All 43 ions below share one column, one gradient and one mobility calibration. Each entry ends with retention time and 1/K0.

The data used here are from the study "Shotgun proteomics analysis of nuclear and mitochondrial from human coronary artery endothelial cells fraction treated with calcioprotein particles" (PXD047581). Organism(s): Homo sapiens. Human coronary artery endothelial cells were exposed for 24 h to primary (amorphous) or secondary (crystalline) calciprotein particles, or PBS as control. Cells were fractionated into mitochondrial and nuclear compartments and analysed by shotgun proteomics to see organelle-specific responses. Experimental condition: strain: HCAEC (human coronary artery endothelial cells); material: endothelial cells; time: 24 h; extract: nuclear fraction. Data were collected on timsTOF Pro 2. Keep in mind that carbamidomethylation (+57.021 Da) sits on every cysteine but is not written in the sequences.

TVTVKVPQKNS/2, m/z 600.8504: 9.6 min, 1/K0 0.913
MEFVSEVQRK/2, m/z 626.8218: 15.4 min, 1/K0 0.941
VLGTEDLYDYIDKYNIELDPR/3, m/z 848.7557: 48.3 min, 1/K0 0.994
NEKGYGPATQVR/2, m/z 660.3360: 8.3 min, 1/K0 0.920
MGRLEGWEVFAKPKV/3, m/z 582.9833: 31.5 min, 1/K0 0.903
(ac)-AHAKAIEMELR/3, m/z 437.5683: 28.4 min, 1/K0 0.758
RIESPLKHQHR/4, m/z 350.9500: 7.0 min, 1/K0 0.694
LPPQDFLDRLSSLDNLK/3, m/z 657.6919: 47.6 min, 1/K0 0.836
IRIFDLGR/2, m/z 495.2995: 28.1 min, 1/K0 0.848
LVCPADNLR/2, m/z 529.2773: 16.3 min, 1/K0 0.879
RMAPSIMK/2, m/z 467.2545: 10.3 min, 1/K0 0.846
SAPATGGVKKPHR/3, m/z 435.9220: 6.7 min, 1/K0 0.780
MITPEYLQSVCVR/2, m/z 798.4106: 35.9 min, 1/K0 1.042
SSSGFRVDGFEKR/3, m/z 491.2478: 13.8 min, 1/K0 0.787
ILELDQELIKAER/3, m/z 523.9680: 33.5 min, 1/K0 0.856
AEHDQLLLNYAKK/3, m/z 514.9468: 15.8 min, 1/K0 0.817
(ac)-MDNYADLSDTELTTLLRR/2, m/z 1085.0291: 49.6 min, 1/K0 1.284
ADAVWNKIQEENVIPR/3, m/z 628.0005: 32.9 min, 1/K0 0.879
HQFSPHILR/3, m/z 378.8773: 12.1 min, 1/K0 0.741
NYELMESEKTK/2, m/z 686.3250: 11.6 min, 1/K0 0.981
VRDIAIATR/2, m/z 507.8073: 10.9 min, 1/K0 0.849
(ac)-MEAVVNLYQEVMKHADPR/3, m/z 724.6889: 52.9 min, 1/K0 0.939
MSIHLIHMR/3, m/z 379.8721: 18.7 min, 1/K0 0.717
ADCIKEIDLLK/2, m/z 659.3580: 27.1 min, 1/K0 0.981
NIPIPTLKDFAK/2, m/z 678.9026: 37.4 min, 1/K0 1.007
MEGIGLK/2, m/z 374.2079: 15.9 min, 1/K0 0.723
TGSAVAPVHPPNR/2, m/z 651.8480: 10.3 min, 1/K0 0.951
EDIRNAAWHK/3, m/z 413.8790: 9.7 min, 1/K0 0.715
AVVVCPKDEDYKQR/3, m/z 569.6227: 9.8 min, 1/K0 0.825
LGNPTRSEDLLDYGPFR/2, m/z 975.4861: 36.4 min, 1/K0 1.133
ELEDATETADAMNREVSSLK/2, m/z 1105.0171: 31.8 min, 1/K0 1.239
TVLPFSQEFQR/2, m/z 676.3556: 35.3 min, 1/K0 0.966
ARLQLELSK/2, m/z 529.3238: 16.3 min, 1/K0 0.873
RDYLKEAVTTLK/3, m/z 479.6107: 21.5 min, 1/K0 0.829
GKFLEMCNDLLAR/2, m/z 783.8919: 31.7 min, 1/K0 1.038
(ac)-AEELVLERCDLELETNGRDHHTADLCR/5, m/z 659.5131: 33.3 min, 1/K0 0.891
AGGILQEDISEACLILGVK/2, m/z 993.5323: 51.2 min, 1/K0 1.181
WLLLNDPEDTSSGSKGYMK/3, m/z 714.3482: 34.6 min, 1/K0 0.977
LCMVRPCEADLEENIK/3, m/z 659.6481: 27.4 min, 1/K0 0.869
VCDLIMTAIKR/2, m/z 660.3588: 27.5 min, 1/K0 0.961
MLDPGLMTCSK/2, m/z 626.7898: 25.2 min, 1/K0 0.904
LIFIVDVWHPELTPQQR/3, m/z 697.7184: 49.0 min, 1/K0 0.870
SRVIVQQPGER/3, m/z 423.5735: 8.9 min, 1/K0 0.739